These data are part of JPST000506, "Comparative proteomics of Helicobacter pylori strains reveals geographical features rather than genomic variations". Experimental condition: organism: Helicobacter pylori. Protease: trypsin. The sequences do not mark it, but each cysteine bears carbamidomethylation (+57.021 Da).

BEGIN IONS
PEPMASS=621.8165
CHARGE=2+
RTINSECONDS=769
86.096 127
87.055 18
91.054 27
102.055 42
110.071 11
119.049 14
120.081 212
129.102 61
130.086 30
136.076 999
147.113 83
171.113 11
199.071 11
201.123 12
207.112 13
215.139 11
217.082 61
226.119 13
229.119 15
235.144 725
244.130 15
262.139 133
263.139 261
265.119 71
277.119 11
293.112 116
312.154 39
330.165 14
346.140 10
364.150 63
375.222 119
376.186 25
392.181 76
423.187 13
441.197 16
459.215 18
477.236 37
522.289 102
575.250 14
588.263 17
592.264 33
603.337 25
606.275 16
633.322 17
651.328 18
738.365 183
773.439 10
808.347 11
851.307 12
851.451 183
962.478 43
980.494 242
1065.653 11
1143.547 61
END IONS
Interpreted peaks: 147.113 y1, 262.139 y2, 375.222 y3, 522.289 y4, 651.328 y5, 738.365 y6, 851.451 y7, 980.494 y8, 1143.547 y9, 263.139 b2, 392.181 b3, 129.102 y1-H2O, 130.086 y1-NH3, 244.130 y2-H2O, 633.322 y5-H2O, 962.478 y8-H2O, 235.144 a2, 199.071 internal-SE-H2O, 201.123 internal-LS, 217.082 internal-SE, 229.119 internal-LD, 265.119 internal-YE-CO, 277.119 internal-EF, 293.112 internal-YE, 312.154 internal-ELS-H2O, 330.165 internal-ELS, 346.140 internal-SEF-H2O, 364.150 internal-SEF, 376.186 internal-FLD, 477.236 internal-LSEF, 86.096 Imm-L/I, 102.055 Imm-E, 120.081 Imm-F, 136.076 Imm-Y
Proposed sequence: VYELSEFLDK, probability 99%
Mass error: +0.4 ppm; Order taken from the database: none